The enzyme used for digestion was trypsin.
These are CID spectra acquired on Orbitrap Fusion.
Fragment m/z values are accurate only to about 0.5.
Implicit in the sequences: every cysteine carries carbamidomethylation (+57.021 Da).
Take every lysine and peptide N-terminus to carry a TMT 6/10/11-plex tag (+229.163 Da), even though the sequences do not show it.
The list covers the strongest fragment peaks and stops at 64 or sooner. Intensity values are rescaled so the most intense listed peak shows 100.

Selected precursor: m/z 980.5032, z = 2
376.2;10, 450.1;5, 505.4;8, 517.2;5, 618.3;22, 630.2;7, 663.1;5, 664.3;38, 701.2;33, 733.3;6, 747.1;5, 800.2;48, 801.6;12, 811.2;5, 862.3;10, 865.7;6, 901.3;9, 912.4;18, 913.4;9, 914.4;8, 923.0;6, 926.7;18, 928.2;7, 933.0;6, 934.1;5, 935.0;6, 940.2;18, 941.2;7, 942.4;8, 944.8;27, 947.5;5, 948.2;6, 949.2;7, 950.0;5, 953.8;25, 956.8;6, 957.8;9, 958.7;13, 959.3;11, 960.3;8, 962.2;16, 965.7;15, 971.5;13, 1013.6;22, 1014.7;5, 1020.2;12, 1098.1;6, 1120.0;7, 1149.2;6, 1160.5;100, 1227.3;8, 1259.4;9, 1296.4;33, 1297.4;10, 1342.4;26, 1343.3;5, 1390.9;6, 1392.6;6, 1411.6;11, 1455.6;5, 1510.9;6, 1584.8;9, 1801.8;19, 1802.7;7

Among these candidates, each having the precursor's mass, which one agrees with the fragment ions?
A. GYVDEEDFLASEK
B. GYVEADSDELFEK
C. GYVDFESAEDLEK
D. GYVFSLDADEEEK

Candidate C. Matched b and y fragment ions: 11 for A, 7 for B, 20 for C and 8 for D.

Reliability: firm, 99%
Annotation:
664.3: b4
1296.4: y9
1342.4: b10
618.3: y3
940.2: b6
912.4: a6
971.5: prec-H2O^2
1020.2: y7
1411.6: y10
376.2: y1
1297.4: y9 13C
862.3: y5
1584.8: b12
505.4: y2
1227.3: b9
941.2: b6 13C
733.3: y4
811.2: b5
1343.3: b10 13C
1455.6: b11
450.1: b2